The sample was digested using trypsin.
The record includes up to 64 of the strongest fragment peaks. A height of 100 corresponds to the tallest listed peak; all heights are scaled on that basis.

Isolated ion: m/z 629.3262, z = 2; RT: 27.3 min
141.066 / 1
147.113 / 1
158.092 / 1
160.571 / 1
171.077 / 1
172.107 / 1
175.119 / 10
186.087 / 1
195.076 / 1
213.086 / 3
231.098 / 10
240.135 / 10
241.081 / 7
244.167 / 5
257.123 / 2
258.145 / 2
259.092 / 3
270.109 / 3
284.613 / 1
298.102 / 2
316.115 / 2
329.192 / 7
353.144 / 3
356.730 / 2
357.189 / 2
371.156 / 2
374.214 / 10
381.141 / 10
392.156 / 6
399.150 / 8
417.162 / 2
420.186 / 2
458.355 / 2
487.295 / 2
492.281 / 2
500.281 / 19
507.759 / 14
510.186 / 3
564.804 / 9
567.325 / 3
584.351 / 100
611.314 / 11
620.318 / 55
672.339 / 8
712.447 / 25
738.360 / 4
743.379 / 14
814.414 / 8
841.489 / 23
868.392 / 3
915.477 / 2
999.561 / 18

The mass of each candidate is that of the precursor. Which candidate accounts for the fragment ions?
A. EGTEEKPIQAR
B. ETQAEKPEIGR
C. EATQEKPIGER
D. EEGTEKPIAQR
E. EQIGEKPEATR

Final answer: D, EEGTEKPIAQR. Tally of matched b and y ions: 9 for A, 3 for B, 2 for C, 13 for D and 2 for E.

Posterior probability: 99%
Assignments:
| m/z | ion |
|---|---|
| 158.092 | y1-NH3 |
| 175.119 | y1 |
| 231.098 | a2 |
| 240.135 | internal-EK-H2O |
| 241.081 | b2-H2O |
| 258.145 | internal-EK |
| 259.092 | b2 |
| 298.102 | b3-H2O |
| 316.115 | b3 |
| 356.730 | y6++ |
| 357.189 | y3-NH3 |
| 374.214 | y3 |
| 399.150 | b4-H2O |
| 417.162 | b4 |
| 487.295 | y4 |
| 500.281 | y9++ |
| 564.804 | y10++ |
| 567.325 | y5-NH3 |
| 584.351 | y5 |
| 620.318 | prec-H2O++ |
| 712.447 | y6 |
| 841.489 | y7 |
| 999.561 | y9 |